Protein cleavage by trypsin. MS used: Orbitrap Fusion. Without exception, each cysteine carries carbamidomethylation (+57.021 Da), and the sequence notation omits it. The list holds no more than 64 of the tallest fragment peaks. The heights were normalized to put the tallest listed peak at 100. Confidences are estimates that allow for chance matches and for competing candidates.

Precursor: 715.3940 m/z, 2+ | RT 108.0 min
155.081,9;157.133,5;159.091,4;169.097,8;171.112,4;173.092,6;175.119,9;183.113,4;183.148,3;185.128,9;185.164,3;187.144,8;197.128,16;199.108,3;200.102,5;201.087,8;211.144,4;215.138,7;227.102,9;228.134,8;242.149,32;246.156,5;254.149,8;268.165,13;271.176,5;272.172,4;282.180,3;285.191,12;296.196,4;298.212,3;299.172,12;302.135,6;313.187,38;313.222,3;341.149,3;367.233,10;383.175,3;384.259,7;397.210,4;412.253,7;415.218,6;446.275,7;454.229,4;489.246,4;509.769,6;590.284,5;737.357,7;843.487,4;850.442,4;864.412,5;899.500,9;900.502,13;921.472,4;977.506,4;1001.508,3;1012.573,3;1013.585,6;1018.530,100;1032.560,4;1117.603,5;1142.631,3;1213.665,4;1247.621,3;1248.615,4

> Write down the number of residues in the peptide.
The peptide has 15 residues.

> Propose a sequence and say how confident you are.
GALAVPALFTGGEAR [0.99]

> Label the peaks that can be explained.
internal AL-CO (157.133), internal PA (169.097), internal AV (171.112), internal EA-CO (173.092), y1 (175.119), internal AL (185.128), internal VP (197.128), internal EA (201.087), b3 (242.149), y2 (246.156), internal AVP (268.165), internal PAL (282.180), a4 (285.191), b4 (313.187), a5 (384.259), b5 (412.253), y5 (489.246), y10(2+) (509.769), y6 (590.284), y7 (737.357), y8 (850.442), y9 (921.472), y10-NH3 (1001.508), y10 (1018.530), y11 (1117.603)

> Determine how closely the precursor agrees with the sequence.
With a calculated m/z of 715.3935, the error comes to +0.7 ppm.

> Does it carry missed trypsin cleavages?
Missed cleavages: none.

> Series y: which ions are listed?
y1, y2, y5, y6, y7, y8, y9, y10 and y11.

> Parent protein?
Peptidase, M16 family (SPO3070, Q5LNY3, Ruegeria pomeroyi), residues 214 to 228.